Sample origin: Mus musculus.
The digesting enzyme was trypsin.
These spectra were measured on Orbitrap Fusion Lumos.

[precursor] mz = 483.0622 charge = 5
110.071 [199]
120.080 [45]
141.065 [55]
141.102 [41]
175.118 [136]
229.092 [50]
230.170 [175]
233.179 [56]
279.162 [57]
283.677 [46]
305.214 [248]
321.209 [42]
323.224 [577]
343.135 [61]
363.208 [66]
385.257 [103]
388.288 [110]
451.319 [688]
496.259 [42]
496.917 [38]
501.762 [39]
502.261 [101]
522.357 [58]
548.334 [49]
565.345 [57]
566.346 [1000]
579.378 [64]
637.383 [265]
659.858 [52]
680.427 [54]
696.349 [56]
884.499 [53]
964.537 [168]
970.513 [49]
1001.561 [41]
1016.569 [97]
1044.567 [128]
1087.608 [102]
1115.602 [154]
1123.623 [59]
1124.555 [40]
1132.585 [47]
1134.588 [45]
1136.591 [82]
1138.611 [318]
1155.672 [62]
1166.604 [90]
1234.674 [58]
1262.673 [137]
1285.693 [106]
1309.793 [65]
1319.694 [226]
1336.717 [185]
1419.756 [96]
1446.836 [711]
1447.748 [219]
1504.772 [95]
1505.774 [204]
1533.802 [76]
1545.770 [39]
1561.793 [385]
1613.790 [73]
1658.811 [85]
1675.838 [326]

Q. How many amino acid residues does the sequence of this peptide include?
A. 18 residues in total.

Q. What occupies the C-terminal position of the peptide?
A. It is lysine (K).

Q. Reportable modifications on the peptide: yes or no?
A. Yes, record a TMTpro tag on the N-terminus and a TMTpro tag on K18.

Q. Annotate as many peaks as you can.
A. 451.319 is y1 +K[+304.2071], 566.346 is y2 +D, 283.677 is y2++, 637.383 is y3 +A, 964.537 is y7, 1044.567 is b7, 1115.602 is b8 +A, 1262.673 is b9 +F, 1319.694 is b10 +G, 1447.748 is b11 +Q, 1504.772 is b12 +G, 502.261 is b12+++, 1561.793 is b13 +G, 1675.838 is b14 +N, 548.334 is y2-H2O, 1132.585 is y9-NH3, 1658.811 is b14-NH3, 1016.569 is a7, 1087.608 is a8, 1234.674 is a9, 1419.756 is a11, 1533.802 is a13, 229.092 is int. GGN, 110.071 is H immonium, 120.080 is F immonium, 305.214 is intact tag

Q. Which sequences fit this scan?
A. [+304.2071]-LGHGTHHAFGQGGNVADK[+304.2071]
Conf.: 99%